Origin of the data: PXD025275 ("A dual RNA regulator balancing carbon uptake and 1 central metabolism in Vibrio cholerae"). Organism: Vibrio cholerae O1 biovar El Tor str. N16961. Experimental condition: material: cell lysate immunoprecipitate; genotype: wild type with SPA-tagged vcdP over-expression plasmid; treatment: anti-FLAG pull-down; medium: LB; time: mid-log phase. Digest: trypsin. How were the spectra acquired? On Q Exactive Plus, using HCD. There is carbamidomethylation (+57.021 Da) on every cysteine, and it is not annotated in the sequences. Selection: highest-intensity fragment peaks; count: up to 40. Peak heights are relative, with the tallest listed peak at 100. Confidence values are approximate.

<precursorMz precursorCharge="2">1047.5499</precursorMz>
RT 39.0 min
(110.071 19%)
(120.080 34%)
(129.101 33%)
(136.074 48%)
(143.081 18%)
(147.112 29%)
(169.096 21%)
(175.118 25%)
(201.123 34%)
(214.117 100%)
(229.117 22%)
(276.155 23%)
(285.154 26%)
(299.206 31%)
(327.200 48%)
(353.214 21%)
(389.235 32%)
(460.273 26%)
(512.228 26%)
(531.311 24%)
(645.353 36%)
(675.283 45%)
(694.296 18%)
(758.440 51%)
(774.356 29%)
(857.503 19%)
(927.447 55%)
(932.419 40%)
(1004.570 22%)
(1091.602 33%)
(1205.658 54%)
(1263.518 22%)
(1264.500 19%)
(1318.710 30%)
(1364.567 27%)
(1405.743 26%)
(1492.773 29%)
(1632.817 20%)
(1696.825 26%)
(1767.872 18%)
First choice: AAALAGM(+15.99)SSINSFVLNAAIEK (prob. 0.99)
Mods: oxidation on M7; Formula: C91H152N24O30S; Calculated monoisotopic mass: 2093.0827 Da; Precursor error: +1.2 ppm; Explained intensity: 62%; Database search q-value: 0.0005; Taxon: Vibrio cholerae; Observed mass: 2093.085 Da; Residues the ladder does not order: G6-M7
What each peak is:
147.112,y1
276.155,y2
389.235,y3
460.273,y4
531.311,y5
645.353,y6
758.440,y7
857.503,y8
1004.570,y9
1091.602,y10
1205.658,y11
1318.710,y12
1405.743,y13
1492.773,y14
1696.825,y16
1767.872,y17
143.081,b2
214.117,b3
327.200,b4
129.101,y1-H2O
299.206,a4
201.123,int(SI)
120.080,immonium F